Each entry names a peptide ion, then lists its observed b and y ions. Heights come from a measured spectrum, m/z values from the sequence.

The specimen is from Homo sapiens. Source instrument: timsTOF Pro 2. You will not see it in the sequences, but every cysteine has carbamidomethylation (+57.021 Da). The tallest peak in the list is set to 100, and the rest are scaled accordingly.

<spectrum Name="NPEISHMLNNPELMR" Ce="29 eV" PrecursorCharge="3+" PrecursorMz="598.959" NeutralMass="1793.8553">
<mzs>306.1594 323.1731 380.1945 419.2435 454.2296 461.7262 493.7580 518.7477 541.2617 548.2861 559.2783 575.7691 627.8077 645.3389 671.3237 678.3206 727.8658 745.3588 759.3818 792.3871 809.3610 873.4247 922.4451 986.5088 1036.4880 1117.5493 1150.5310 1254.6082</mzs>
<intensities>10 26 22 17 13 26 15 3 14 15 6 18 100 49 27 7 11 15 11 16 11 28 15 15 3 10 3 14</intensities>
<label>"y2" "y5^2" "y6^2" "y3" "b4" "b8^2" "y8^2" "b9^2" "b5" "y4" "y9^2" "b10^2" "y10^2" "y5" "y11^2" "b6" "y12^2" "b13^2" "y6" "y13^2" "b7" "y7" "b8" "y8" "b9" "y9" "b10" "y10"</label>
</spectrum>

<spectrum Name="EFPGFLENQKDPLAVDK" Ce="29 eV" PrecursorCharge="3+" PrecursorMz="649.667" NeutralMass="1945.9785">
<mzs>277.1183 361.2082 432.2453 507.2849 628.8277 642.3821 685.3698 757.4091 758.9039 787.4147 835.9410 843.4303 885.5040</mzs>
<intensities>21 69 62 67 57 32 72 29 45 78 100 27 8</intensities>
<label>"b2" "y3" "y4" "y9^2" "y11^2" "y6" "y12^2" "y7" "y13^2" "y14^2" "y15^2" "b15^2" "y8"</label>
</spectrum>

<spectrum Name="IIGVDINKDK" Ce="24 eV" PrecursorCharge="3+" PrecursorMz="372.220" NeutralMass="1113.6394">
<mzs>262.1397 390.2347 416.2322 444.7429 498.2922 501.2849 504.2776 611.3763 617.3617 725.4192 732.3887 831.4570 888.4785</mzs>
<intensities>36 27 52 81 23 72 33 34 100 15 66 22 27</intensities>
<label>"y2" "y3" "y7^2" "y8^2" "b5" "y9^2" "y4" "b6" "y5" "b7" "y6" "y7" "y8"</label>
</spectrum>

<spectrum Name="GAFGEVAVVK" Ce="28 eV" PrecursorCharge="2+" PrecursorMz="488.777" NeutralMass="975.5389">
<mzs>345.2496 416.2867 515.3552 632.3038 644.3978 701.4192 731.3723 848.4876</mzs>
<intensities>23 12 38 32 26 100 20 70</intensities>
<label>"y3" "y4" "y5" "b7" "y6" "y7" "b8" "y8"</label>
</spectrum>

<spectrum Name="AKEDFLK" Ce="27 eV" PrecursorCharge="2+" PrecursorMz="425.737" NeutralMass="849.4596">
<mzs>260.1969 329.1819 407.2653 444.2089 522.2922 591.2773 651.3348 704.3614 779.4298</mzs>
<intensities>14 3 15 13 23 18 100 7 15</intensities>
<label>"y2" "b3" "y3" "b4" "y4" "b5" "y5" "b6" "y6"</label>
</spectrum>

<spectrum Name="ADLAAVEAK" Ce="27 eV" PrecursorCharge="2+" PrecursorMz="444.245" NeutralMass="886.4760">
<mzs>218.1499 300.1554 347.1925 371.1925 442.2296 446.2609 517.2980 588.3351 701.4192 816.4462</mzs>
<intensities>13 17 7 23 7 20 61 100 30 17</intensities>
<label>"y2" "b3" "y3" "b4" "b5" "y4" "y5" "y6" "y7" "y8"</label>
</spectrum>

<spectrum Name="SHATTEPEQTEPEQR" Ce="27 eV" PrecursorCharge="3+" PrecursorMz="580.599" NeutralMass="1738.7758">
<mzs>265.1401 296.1353 303.1775 314.1403 362.6667 380.1852 397.1830 427.1880 432.2201 444.2145 491.2173 498.2307 529.2729 541.7411 557.2622 606.2624 621.7835 627.2733 658.3155 724.3260 759.3632 853.3687 887.4218 981.4272 1016.4644 1082.4749 1113.5171 1211.5175</mzs>
<intensities>31 15 18 4 25 16 13 25 16 19 39 10 86 28 43 32 21 100 75 32 78 67 39 19 8 12 13 10</intensities>
<label>"y4^2" "b3" "y2" "b6^2" "b7^2" "y6^2" "b4" "b8^2" "y3" "y7^2" "b9^2" "b5" "y4" "b10^2" "y9^2" "b11^2" "y10^2" "b6" "y5" "b7" "y6" "b8" "y7" "b9" "y8" "b10" "y9" "b11"</label>
</spectrum>

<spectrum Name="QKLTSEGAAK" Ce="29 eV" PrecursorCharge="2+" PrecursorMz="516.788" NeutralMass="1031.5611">
<mzs>346.2085 370.2449 475.2511 558.3246 562.2831 663.3308 744.3887 776.4149 886.4629 904.5098</mzs>
<intensities>19 37 43 22 100 45 36 53 45 16</intensities>
<label>"y4" "b3" "y5" "b5" "y6" "y7" "b7" "y8" "b9" "y9"</label>
</spectrum>

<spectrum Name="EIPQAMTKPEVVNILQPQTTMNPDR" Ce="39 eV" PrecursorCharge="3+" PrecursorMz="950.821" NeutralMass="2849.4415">
<mzs>243.1339 387.1987 450.2364 501.2416 530.2480 539.2824 563.2841 594.2773 632.2820 650.8193 662.3525 670.3229 707.3614 719.3740 733.3298 764.3828 771.3705 775.9160 813.9171 832.4580 834.3774 896.4873 899.4655 945.0137 962.4360 1040.5464 1059.4888 1091.0703 1156.5905 1187.5474 1192.1090 1224.6293 1232.6323 1256.1383 1300.6315 1304.6647 1323.6978 1527.7584 1550.8247</mzs>
<intensities>64 34 49 13 95 24 16 42 25 40 39 14 22 49 6 66 14 71 6 57 24 26 55 14 22 31 100 26 34 52 34 14 7 22 6 26 6 14 6</intensities>
<label>"b2" "y3" "b8^2" "y4" "y9^2" "b5" "b10^2" "y10^2" "y5" "y11^2" "b12^2" "b6" "y12^2" "b13^2" "y6" "y13^2" "b7" "b14^2" "y14^2" "b15^2" "y7" "b16^2" "b8" "b17^2" "y8" "y18^2" "y9" "y19^2" "y20^2" "y10" "y21^2" "b11" "b22^2" "y22^2" "y11" "y23^2" "b12" "y13" "b14"</label>
</spectrum>

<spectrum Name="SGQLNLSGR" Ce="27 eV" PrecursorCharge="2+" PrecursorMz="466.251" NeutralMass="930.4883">
<mzs>273.1194 319.1725 386.2034 432.2565 500.2463 546.2994 659.3835 700.3624 787.4421 844.4636</mzs>
<intensities>47 39 14 28 12 64 100 9 6 25</intensities>
<label>"b3" "y3" "b4" "y4" "b5" "y5" "y6" "b7" "y7" "y8"</label>
</spectrum>

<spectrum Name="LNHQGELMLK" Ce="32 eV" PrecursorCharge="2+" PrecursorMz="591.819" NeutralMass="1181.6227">
<mzs>260.1969 365.1932 493.2518 504.3214 550.2732 633.3640 679.3158 690.3855 792.3999 818.4440 923.4404 955.5030 1036.5244</mzs>
<intensities>38 42 100 39 34 54 47 52 10 52 48 89 24</intensities>
<label>"y2" "b3" "b4" "y4" "b5" "y5" "b6" "y6" "b7" "y7" "b8" "y8" "b9"</label>
</spectrum>